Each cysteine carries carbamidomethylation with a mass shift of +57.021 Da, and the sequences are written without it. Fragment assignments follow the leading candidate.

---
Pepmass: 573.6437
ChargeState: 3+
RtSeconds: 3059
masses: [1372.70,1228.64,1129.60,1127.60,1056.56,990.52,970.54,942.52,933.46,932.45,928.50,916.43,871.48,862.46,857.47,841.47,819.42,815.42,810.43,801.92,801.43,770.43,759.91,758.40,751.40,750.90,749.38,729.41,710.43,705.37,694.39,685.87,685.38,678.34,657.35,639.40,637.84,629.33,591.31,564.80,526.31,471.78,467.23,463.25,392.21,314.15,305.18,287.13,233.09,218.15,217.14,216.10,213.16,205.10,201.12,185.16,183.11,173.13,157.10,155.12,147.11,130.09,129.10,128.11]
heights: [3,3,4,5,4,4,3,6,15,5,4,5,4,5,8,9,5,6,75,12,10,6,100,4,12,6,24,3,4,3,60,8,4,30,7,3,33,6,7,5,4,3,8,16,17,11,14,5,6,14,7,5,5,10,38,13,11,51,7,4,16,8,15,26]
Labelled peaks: y1 147.11, y2 218.15, y3 305.18, y4 392.21, y5 463.25, y6 591.31, y7 678.34, y8 749.38, y9 862.46, y10 990.52, y12++ 637.84, y13++ 694.39, y14++ 759.91, y15++ 810.43, b2 201.12, b6 729.41, b7 857.47, b8 970.54, b14++ 751.40, y1-H2O 129.10, y1-NH3 130.09, y11-NH3 1129.60, y12-NH3++ 629.33, y13-H2O++ 685.38, y13-NH3++ 685.87, y14-H2O++ 750.90, y15-H2O++ 801.43, y15-NH3++ 801.92, b2-H2O 183.11, b3-H2O 314.15, a2 173.13, int TM-CO 205.10, int SQ 216.10, int TM 233.09, int ASQ 287.13, int LQRQ 526.31
Sequence: VTMLQRQLASQASSAK - very high, 99%
PTMs: none
Formula: C71H127N23O24S
Theoretical neutral mass: 1717.9145 Da
Explained intensity: 78%
Backbone bonds with an ion: 14 of 15
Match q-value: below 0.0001
Protein match: Nucleoprotein TPR (LOC113495827, A0A7E5VQQ7)
Species: Trichoplusia ni
Precursor neutral mass: 1717.909 Da

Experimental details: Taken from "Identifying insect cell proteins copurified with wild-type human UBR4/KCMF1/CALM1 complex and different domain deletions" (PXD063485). The sample originates from Trichoplusia ni. Protease for the digest: trypsin. The fragmentation method was HCD, and the measurements were made on Orbitrap Exploris 480.